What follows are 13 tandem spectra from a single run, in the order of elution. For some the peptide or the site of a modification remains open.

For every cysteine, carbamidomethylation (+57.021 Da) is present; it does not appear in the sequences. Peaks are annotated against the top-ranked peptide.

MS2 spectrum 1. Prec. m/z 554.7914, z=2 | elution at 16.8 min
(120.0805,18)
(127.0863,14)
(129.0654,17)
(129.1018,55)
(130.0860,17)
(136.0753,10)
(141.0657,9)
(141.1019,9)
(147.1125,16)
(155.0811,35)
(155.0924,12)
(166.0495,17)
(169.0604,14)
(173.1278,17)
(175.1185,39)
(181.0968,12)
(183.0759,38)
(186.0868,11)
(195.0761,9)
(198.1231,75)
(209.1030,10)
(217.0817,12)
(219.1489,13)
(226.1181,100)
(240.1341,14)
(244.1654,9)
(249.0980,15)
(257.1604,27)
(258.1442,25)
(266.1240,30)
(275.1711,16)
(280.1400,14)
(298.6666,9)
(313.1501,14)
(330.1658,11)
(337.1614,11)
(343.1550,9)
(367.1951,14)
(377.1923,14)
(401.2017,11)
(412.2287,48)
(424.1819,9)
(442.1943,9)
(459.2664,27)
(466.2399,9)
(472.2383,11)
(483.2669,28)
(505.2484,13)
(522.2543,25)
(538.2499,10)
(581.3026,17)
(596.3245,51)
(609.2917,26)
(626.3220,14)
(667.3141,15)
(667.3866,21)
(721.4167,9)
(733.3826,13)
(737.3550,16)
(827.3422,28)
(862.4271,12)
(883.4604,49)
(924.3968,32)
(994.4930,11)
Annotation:
* 129.10 = y1-H2O
* 130.09 = y1-NH3
* 147.11 = y1
* 198.12 = a2
* 226.12 = b2
* 257.16 = y2-H2O
* 258.14 = y2-NH3
* 275.17 = y2
* 280.14 = int AAH
* 313.15 = b3
* 330.17 = int SEL
* 337.16 = int AHQ
* 401.20 = int SELA
* 412.23 = y3
* 424.18 = b4-H2O
* 442.19 = b4
* 466.24 = y4-NH3
* 483.27 = y4
* 538.25 = b5-NH3
* 609.29 = b6-NH3
* 667.39 = y6
* 883.46 = y8
* 994.49 = y9-NH3
Best match: [Delta:H(2)C(2)]-AQSELAAHQK (0.85)
Share of listed intensity explained: 46%; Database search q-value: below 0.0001; Order not fixed by the main ion series: A1-Q2, L5-A6

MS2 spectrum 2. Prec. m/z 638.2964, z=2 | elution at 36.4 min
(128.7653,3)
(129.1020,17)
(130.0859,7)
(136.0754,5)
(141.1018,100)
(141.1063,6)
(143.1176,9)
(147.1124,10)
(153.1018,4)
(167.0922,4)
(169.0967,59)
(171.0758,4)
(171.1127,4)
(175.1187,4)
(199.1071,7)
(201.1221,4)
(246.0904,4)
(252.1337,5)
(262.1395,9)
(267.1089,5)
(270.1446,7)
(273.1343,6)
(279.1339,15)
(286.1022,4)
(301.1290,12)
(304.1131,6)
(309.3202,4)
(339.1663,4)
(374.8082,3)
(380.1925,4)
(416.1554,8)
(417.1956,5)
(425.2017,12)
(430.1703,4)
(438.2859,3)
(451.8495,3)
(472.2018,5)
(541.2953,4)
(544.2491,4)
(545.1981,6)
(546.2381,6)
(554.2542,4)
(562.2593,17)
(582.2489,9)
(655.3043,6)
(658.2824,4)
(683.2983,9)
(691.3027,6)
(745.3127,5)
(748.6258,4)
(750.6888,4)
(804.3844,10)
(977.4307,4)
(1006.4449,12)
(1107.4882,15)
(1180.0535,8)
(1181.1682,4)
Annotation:
* 129.10 = y1-H2O
* 130.09 = y1-NH3
* 136.08 = Imm-Y
* 141.10 = a2
* 147.11 = y1
* 169.10 = b2
* 252.13 = b3-H2O
* 262.14 = y2
* 267.11 = int EH
* 270.14 = b3
* 273.13 = int HY-CO
* 286.10 = int TSD-H2O
* 301.13 = int HY
* 304.11 = int TSD
* 339.17 = b4-H2O
* 380.19 = int LEH
* 416.16 = int HYD
* 417.20 = b8-H2O++
* 425.20 = y3
* 430.17 = int EHY
* 472.20 = b5
* 544.25 = y4-H2O
* 545.20 = int EHYD
* 554.25 = y9++
* 562.26 = y4
* 691.30 = y5
* 804.38 = y6
* 1006.44 = y8
* 1107.49 = y9
Best match: [Delta:H(2)C(2)]-AATSDLEHYDK (0.80)

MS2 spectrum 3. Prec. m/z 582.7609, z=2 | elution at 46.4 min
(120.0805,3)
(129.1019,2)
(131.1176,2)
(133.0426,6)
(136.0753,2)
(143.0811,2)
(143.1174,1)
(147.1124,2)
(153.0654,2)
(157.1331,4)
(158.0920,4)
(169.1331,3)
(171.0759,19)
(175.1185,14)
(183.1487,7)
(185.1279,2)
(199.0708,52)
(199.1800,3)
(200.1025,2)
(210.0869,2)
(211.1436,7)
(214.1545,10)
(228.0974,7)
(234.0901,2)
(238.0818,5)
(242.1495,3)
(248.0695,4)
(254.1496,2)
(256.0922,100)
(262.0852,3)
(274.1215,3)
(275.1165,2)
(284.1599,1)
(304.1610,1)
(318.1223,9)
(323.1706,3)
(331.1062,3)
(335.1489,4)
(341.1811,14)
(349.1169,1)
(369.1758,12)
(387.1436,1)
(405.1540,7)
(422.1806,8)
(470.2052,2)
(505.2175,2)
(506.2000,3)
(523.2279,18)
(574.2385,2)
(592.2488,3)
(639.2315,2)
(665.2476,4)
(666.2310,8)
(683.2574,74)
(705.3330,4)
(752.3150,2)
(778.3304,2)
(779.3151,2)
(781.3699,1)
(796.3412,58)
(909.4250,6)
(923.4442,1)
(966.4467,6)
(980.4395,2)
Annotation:
* 133.04 = Imm-C(cam)
* 158.09 = y1-NH3
* 171.08 = a2
* 175.12 = y1
* 199.07 = b2
* 228.10 = a3
* 234.09 = int CT-CO
* 238.08 = b3-H2O
* 248.07 = int SC
* 256.09 = b3
* 262.09 = int CT
* 274.12 = int IC
* 318.12 = y2-NH3
* 331.11 = int CTS-H2O
* 335.15 = y2
* 341.18 = a4
* 349.12 = int CTS
* 369.18 = b4
* 405.15 = y3-NH3
* 422.18 = y3
* 505.22 = y4-H2O
* 506.20 = y4-NH3
* 523.23 = y4
* 665.25 = y5-H2O
* 666.23 = y5-NH3
* 683.26 = y5
* 778.33 = y6-H2O
* 779.32 = y6-NH3
* 796.34 = y6
* 909.43 = y7
* 966.45 = y8
Best match: [Delta:H(2)C(2)]-DGGLICTSCR (0.90)
Share of listed intensity explained: 84%; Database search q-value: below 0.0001; Order not fixed by the main ion series: D1-G2

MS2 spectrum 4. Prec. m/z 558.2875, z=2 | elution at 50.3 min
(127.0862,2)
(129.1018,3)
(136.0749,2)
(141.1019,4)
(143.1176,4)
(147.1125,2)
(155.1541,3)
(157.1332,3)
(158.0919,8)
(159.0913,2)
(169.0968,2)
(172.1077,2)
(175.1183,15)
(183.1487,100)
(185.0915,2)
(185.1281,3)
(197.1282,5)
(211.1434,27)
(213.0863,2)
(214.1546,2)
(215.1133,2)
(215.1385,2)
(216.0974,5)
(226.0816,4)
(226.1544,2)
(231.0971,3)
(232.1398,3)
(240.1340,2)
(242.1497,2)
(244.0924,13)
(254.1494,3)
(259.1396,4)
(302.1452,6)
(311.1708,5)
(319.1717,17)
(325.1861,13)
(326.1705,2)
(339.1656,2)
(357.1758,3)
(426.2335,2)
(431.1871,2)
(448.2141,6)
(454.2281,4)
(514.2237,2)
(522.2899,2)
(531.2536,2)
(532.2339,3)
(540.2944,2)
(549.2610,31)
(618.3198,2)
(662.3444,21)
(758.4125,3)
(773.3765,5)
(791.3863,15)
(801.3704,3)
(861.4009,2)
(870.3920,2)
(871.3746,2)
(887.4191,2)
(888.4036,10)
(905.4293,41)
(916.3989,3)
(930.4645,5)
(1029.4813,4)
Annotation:
* 158.09 = y1-NH3
* 175.12 = y1
* 183.15 = a2
* 197.13 = int IT-H2O
* 211.14 = b2
* 213.09 = int TE-H2O
* 215.11 = y2-NH3
* 215.14 = int IT
* 216.10 = int NE-CO
* 226.08 = int NE-H2O
* 231.10 = int TE
* 232.14 = y2
* 244.09 = int NE
* 302.15 = y3-NH3
* 319.17 = y3
* 325.19 = b3
* 339.17 = int LNE-H2O
* 357.18 = int LNE
* 426.23 = a4
* 431.19 = y4-NH3
* 448.21 = y4
* 454.23 = b4
* 531.25 = y5-H2O
* 532.23 = y5-NH3
* 549.26 = y5
* 662.34 = y6
* 773.38 = y7-H2O
* 791.39 = y7
* 887.42 = y8-H2O
* 888.40 = y8-NH3
* 905.43 = y8
Best match: [Delta:H(2)C(2)]-ALNEITESGR (0.85)
Share of listed intensity explained: 81%; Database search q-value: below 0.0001; Order not fixed by the main ion series: A1-L2

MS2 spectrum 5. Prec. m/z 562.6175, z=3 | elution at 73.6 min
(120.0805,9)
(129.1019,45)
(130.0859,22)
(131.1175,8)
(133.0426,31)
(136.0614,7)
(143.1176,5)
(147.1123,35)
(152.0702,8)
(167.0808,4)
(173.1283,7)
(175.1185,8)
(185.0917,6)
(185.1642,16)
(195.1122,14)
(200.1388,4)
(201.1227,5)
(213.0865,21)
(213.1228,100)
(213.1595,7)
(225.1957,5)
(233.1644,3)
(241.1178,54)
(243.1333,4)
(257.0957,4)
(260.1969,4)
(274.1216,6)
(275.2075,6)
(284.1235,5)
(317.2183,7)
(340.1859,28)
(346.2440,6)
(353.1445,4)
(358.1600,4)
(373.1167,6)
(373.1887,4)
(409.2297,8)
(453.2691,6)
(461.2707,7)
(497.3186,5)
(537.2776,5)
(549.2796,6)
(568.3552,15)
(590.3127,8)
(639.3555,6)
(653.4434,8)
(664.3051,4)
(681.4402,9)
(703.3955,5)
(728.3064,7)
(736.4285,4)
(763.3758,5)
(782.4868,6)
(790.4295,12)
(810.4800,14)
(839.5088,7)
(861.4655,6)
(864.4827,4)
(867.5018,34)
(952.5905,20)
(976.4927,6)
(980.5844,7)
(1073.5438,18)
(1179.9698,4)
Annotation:
* 129.10 = y1-H2O
* 130.09 = y1-NH3
* 133.04 = Imm-C(cam)
* 147.11 = y1
* 173.13 = int SL-CO
* 185.09 = int PD-CO
* 185.16 = int VI-CO
* 200.14 = int AK
* 201.12 = int SL
* 213.09 = int PD
* 213.12 = a2
* 213.16 = int VI
* 241.12 = b2
* 243.13 = int LE
* 274.12 = int IC
* 275.21 = y2
* 284.12 = int PDA
* 340.19 = b3
* 346.24 = y3
* 358.16 = int LED
* 373.12 = int CPD
* 373.19 = int VIC
* 453.27 = b4
* 461.27 = y4
* 537.28 = y10++
* 590.31 = y5
* 703.40 = y6
* 790.43 = y7
* 861.47 = y8
* 976.49 = y9
* 1073.54 = y10
Best match: [Delta:H(2)C(2)]-DVVICPDASLEDAKK (0.85)
Share of listed intensity explained: 65%; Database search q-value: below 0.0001; Order not fixed by the main ion series: D1-V2

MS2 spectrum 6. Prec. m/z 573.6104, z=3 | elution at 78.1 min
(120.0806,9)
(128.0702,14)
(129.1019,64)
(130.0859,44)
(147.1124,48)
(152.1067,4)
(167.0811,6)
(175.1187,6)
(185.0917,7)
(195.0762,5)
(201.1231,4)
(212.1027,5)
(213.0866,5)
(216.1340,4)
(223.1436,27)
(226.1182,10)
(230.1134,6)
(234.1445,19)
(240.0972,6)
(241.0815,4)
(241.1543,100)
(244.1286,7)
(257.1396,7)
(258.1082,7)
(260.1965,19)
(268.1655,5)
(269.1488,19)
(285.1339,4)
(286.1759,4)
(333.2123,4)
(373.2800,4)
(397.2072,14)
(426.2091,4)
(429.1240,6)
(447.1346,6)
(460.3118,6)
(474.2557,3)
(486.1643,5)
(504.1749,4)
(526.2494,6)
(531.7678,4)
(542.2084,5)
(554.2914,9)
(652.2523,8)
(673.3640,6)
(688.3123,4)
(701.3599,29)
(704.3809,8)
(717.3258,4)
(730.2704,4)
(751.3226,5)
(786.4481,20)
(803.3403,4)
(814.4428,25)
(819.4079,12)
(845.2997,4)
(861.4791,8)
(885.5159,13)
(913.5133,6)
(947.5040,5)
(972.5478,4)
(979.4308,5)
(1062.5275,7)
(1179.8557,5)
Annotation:
* 128.07 = a1
* 129.10 = y1-H2O
* 130.09 = y1-NH3
* 147.11 = y1
* 201.12 = int SL
* 216.13 = int DK-CO
* 230.11 = int QE-CO
* 240.10 = int QE-H2O
* 241.15 = a2
* 244.13 = int DK
* 258.11 = int QE
* 260.20 = y2
* 269.15 = b2
* 286.18 = y5-H2O++
* 373.28 = y3
* 397.21 = b3
* 447.13 = int DDES
* 460.31 = y4
* 474.26 = y8++
* 504.17 = int QEMD
* 526.25 = b4
* 531.77 = y9++
* 704.38 = y6
* 717.33 = y12-NH3++
* 819.41 = y7
* 947.50 = y8
* 1062.53 = y9
Best match: [Delta:H(2)C(2)]-ELQEMDKDDESLIK (0.90)
Share of listed intensity explained: 58%; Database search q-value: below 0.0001; Order not fixed by the main ion series: E1-L2, D9-E10

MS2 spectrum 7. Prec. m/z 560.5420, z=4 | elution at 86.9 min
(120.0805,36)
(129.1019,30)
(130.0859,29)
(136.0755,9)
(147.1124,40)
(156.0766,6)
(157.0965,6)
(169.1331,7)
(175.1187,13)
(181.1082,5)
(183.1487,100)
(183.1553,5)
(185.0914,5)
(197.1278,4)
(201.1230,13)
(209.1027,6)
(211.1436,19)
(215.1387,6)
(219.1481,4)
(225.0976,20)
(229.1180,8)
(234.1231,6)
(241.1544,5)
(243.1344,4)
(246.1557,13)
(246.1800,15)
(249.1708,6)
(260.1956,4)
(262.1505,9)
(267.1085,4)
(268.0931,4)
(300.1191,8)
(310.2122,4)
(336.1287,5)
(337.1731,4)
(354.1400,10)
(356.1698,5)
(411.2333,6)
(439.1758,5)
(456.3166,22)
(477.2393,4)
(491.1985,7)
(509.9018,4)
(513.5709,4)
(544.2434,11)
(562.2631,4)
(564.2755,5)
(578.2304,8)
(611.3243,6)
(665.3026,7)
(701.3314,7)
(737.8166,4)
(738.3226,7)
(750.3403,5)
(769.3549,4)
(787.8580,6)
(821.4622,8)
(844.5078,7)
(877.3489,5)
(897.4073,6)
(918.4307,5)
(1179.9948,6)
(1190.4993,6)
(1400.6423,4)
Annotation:
* 120.08 = Imm-F
* 129.10 = y1-H2O
* 130.09 = y1-NH3
* 147.11 = y1
* 157.10 = int SP-CO
* 169.13 = int VP-CO
* 181.11 = int AH-CO
* 183.15 = a2
* 185.09 = int SP
* 197.13 = int VP
* 201.12 = int IS
* 209.10 = int AH
* 211.14 = b2
* 215.14 = int LE-CO
* 225.10 = int SH
* 229.12 = int DL
* 243.13 = int LE
* 246.18 = y2
* 267.11 = int HE
* 300.12 = int PSD
* 310.21 = int VPL
* 336.13 = int SHE-H2O
* 354.14 = int SHE
* 356.17 = int AHF
* 456.32 = y4
* 491.20 = int SHEH
* 544.24 = b10++
* 562.26 = b15+++
* 564.28 = b5
* 665.30 = b12++
* 701.33 = b6
* 769.35 = b14++
* 1400.64 = b13
Best match: [Delta:H(2)C(2)]-AISHEHSPSDLEAHFVPLVK (0.80)

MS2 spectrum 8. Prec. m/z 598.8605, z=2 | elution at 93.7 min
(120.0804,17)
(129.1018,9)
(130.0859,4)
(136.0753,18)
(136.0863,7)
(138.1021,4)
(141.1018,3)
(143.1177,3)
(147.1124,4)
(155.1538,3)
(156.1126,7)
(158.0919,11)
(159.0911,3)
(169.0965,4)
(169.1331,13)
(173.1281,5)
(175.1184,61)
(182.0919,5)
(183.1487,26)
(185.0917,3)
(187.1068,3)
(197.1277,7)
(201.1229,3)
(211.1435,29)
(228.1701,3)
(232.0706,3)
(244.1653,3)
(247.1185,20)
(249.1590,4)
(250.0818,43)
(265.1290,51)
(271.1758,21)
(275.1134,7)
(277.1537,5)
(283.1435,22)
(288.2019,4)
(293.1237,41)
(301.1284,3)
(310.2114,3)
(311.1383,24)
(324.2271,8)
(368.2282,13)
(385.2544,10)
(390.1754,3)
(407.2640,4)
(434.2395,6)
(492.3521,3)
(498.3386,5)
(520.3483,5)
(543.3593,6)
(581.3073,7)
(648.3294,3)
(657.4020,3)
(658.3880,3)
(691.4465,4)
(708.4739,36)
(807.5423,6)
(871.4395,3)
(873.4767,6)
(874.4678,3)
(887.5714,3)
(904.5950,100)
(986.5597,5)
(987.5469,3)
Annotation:
* 158.09 = y1-NH3
* 169.13 = int PV-CO
* 175.12 = y1
* 183.15 = int PL-CO
* 197.13 = int PV
* 211.14 = int PL
* 265.13 = a2
* 271.18 = y2-NH3
* 275.11 = b2-H2O
* 288.20 = y2
* 293.12 = b2
* 310.21 = int VPL
* 324.23 = int PLL
* 368.23 = y3-NH3
* 385.25 = y3
* 390.18 = b3
* 407.26 = int PVPL
* 498.34 = y4
* 520.35 = int PVPLL
* 691.45 = y6-NH3
* 708.47 = y6
* 807.54 = y7
* 887.57 = y8-NH3
* 904.60 = y8
Best match: [Delta:H(2)C(2)]-EHPVPLLPIR (0.85)
Share of listed intensity explained: 62%; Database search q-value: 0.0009; Order not fixed by the main ion series: E1-H2, P5-L6

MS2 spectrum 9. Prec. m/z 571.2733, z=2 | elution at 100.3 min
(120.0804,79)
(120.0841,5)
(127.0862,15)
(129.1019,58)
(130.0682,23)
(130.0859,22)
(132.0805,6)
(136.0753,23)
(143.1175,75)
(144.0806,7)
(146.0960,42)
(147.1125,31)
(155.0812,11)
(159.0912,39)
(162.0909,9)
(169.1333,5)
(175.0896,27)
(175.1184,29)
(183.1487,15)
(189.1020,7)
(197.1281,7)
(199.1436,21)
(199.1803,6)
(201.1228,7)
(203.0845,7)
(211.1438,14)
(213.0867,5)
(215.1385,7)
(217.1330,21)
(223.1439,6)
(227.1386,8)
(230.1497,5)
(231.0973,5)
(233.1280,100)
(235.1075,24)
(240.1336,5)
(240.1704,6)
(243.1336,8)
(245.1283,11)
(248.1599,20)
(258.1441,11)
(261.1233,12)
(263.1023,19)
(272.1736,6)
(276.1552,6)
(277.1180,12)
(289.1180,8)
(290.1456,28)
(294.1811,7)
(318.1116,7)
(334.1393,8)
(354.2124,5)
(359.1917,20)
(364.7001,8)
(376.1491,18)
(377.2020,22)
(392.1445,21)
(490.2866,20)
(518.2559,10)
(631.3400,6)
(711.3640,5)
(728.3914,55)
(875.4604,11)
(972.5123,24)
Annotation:
* 120.08 = Imm-F
* 129.10 = y1-H2O
* 130.09 = y1-NH3
* 147.11 = y1
* 230.15 = y2-H2O
* 233.13 = a2
* 248.16 = y2
* 261.12 = b2
* 359.19 = y3-H2O
* 376.15 = b3
* 377.20 = y3
* 392.14 = int DFE
* 490.29 = y4
Best match: [Delta:H(2)C(2)]-SFDFEIETK (0.85)
Share of listed intensity explained: 37%; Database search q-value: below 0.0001; Order not fixed by the main ion series: S1-F2, F4-E5

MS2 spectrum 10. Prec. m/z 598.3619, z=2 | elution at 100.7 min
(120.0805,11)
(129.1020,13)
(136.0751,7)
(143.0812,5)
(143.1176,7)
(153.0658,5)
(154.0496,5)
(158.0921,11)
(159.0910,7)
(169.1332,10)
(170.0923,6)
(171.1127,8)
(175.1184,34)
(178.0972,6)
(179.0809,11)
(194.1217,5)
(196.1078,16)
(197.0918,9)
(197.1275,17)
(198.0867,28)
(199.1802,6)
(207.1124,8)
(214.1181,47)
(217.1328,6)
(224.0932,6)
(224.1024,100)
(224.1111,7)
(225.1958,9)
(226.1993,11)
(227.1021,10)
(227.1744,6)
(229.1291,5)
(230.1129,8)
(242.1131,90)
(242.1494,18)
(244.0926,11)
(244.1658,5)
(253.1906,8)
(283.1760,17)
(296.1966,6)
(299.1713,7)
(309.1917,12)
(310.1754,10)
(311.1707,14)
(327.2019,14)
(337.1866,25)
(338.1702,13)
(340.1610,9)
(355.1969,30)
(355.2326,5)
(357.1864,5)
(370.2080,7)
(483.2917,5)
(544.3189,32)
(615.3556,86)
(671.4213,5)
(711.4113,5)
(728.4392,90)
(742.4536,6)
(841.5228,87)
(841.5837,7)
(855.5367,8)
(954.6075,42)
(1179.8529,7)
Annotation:
* 143.12 = int GL-CO
* 158.09 = y1-NH3
* 171.11 = int GL
* 175.12 = y1
* 199.18 = int LL-CO
* 214.12 = a2
* 224.10 = b2-H2O
* 227.17 = int LL
* 229.13 = y2-NH3
* 242.11 = b2
* 242.15 = int LQ
* 299.17 = int GLQ
* 327.20 = a3
* 337.19 = b3-H2O
* 338.17 = b3-NH3
* 355.20 = b3
* 355.23 = int LIAG
* 357.19 = y3-NH3
* 370.21 = int AGLQ
* 544.32 = y5
* 615.36 = y6
* 711.41 = y7-NH3
* 728.44 = y7
* 841.52 = y8
* 954.61 = y9
Best match: [Delta:H(2)C(2)]-NTLLIAGLQAR (0.85)
Share of listed intensity explained: 69%; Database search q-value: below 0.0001; Order not fixed by the main ion series: N1-T2, G7-A10

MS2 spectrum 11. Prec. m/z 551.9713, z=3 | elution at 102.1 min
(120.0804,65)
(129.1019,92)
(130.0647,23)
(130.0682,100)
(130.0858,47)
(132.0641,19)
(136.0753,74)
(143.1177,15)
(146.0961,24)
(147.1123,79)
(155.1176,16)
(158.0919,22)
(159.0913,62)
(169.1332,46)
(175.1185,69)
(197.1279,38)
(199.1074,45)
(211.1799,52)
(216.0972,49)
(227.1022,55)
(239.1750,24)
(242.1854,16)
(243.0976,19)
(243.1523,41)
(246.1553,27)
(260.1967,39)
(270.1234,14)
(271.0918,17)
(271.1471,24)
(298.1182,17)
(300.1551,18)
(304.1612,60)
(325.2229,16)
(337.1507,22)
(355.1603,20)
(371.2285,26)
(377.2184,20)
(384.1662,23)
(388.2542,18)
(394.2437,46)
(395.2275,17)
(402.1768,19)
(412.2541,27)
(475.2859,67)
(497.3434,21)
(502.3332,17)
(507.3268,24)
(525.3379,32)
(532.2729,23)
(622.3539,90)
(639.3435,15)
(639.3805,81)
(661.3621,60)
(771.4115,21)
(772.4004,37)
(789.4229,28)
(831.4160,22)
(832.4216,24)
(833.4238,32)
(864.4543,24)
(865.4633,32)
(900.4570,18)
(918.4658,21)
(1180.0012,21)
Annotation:
* 129.10 = y1-H2O
* 130.09 = y1-NH3
* 147.11 = y1
* 155.12 = b1
* 159.09 = Imm-W
* 242.19 = y2-H2O
* 260.20 = y2
* 325.22 = b3
* 337.15 = int PEQ-H2O
* 355.16 = int PEQ
* 371.23 = y3-NH3
* 384.17 = int QWS-H2O
* 388.25 = y3
* 394.24 = b4-H2O
* 395.23 = b4-NH3
* 402.18 = int QWS
* 412.25 = b4
* 475.29 = y4
* 497.34 = a5
* 507.33 = b5-H2O
* 525.34 = b5
* 622.35 = b6-NH3
* 639.38 = b6
* 661.36 = y5
* 771.41 = y6-H2O
* 772.40 = y6-NH3
* 789.42 = y6
* 900.46 = y7-H2O
* 918.47 = y7
Best match: [Delta:H(2)C(2)]-KGISLNPEQWSQLK (0.90)
Share of listed intensity explained: 48%; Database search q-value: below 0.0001; Order not fixed by the main ion series: G2-I3

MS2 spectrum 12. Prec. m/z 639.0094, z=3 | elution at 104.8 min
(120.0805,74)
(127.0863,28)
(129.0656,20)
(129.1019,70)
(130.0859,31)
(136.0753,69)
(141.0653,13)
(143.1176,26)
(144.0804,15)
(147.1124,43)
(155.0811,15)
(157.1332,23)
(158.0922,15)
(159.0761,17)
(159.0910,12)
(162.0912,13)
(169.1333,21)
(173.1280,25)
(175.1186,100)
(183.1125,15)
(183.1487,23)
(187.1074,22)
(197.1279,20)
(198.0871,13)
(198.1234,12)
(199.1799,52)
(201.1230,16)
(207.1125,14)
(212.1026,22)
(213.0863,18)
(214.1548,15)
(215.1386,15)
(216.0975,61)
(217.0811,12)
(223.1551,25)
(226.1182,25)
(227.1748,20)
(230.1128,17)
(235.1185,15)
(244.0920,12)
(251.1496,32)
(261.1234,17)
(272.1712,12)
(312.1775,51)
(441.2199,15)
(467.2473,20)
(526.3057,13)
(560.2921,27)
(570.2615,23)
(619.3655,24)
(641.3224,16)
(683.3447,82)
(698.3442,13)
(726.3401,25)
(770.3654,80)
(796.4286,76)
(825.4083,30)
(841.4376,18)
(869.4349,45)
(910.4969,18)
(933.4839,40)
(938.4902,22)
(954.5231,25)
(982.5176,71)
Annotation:
* 158.09 = y1-NH3
* 175.12 = y1
* 312.18 = y2
* 441.22 = y3
* 467.25 = y7++
* 560.29 = b9++
* 570.26 = y4
* 641.32 = b5
* 683.34 = y5
* 770.37 = b6
* 796.43 = y6
* 841.44 = a7
* 869.43 = b7
* 933.48 = y7
* 954.52 = a8
* 982.52 = b8
Best match: [Delta:H(2)C(2)]-TRDELEVIHLIEEHR (0.35)

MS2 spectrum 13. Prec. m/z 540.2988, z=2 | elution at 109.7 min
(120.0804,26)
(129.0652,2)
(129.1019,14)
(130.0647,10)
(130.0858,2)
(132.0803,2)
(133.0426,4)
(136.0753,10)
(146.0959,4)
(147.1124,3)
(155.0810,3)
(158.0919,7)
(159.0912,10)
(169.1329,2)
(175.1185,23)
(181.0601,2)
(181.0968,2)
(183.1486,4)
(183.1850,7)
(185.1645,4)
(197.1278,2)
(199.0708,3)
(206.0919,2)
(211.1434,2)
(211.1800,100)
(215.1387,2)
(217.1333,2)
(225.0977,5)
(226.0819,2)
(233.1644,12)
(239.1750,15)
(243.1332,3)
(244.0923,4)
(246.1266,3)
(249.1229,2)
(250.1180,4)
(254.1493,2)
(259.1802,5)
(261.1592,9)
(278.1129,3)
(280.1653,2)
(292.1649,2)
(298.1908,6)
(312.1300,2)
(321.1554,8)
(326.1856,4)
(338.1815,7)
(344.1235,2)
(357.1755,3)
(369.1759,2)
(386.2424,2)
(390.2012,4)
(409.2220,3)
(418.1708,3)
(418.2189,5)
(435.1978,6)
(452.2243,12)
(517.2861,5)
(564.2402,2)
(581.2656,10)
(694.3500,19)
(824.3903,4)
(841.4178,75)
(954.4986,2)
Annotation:
* 120.08 = Imm-F
* 136.08 = Imm-Y
* 158.09 = y1-NH3
* 175.12 = y1
* 211.18 = a2
* 215.14 = int LE-CO
* 226.08 = int EN-H2O
* 233.16 = int IF-CO
* 239.18 = b2
* 243.13 = int LE
* 244.09 = int EN
* 250.12 = int NY-CO
* 261.16 = int IF
* 278.11 = int NY
* 321.16 = y2-NH3
* 338.18 = y2
* 357.18 = int LEN
* 386.24 = b3
* 390.20 = int FLE
* 435.20 = y3-NH3
* 452.22 = y3
* 564.24 = y4-NH3
* 581.27 = y4
* 694.35 = y5
* 824.39 = y6-NH3
* 841.42 = y6
* 954.50 = y7
Best match: [Delta:H(2)C(2)]-VIFLENYR (0.85)
Share of listed intensity explained: 73%; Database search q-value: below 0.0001; Order not fixed by the main ion series: none

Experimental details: The sample was taken from Homo sapiens. The study characterises S656, a molecular glue degrader that drives CRL4-dependent degradation of cyclin K, found in a phenotypic screen of primary acute myeloid leukemia specimens. Whole-proteome mass spectrometry compared OCI-AML5 cells treated for 5 hours with 8 µM S656 or DMSO vehicle in biological triplicate. Conditions of this sample: strain: OCI-AML5; material: cells. The protein sample was treated with trypsin for digestion. The mass spectrometer used was Q Exactive HF, with HCD as the fragmentation method.